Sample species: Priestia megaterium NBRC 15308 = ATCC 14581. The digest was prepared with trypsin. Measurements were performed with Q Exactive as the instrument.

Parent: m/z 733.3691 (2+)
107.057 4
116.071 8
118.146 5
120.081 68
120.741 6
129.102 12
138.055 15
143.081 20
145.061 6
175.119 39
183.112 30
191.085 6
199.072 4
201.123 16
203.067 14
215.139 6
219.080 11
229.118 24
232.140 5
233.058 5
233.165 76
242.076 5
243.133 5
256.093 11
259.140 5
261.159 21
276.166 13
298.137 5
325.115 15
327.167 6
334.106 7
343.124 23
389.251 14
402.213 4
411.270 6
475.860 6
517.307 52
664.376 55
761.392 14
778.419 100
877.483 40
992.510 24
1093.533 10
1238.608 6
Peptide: IDSGTDVNFGALTR (0.99)
Share of listed intensity explained: 60%
Backbone bonds with an ion: 9 of 13
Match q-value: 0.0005
Protein: Probable malate:quinone oxidoreductase (mqo, A0A0B6AR17)
Location: 176-189
Marked peaks: y7 = 778.419; imm(F) = 120.081; y6 = 664.376; y5 = 517.307; y8 = 877.483; y1 = 175.119; b2 = 229.118; y9 = 992.510; a2 = 201.123; y7-NH3 = 761.392; internal DS = 203.067; y3 = 389.251; y2 = 276.166; internal SG = 145.061; internal LT = 215.139; y2-NH3 = 259.140; b3-H2O = 298.137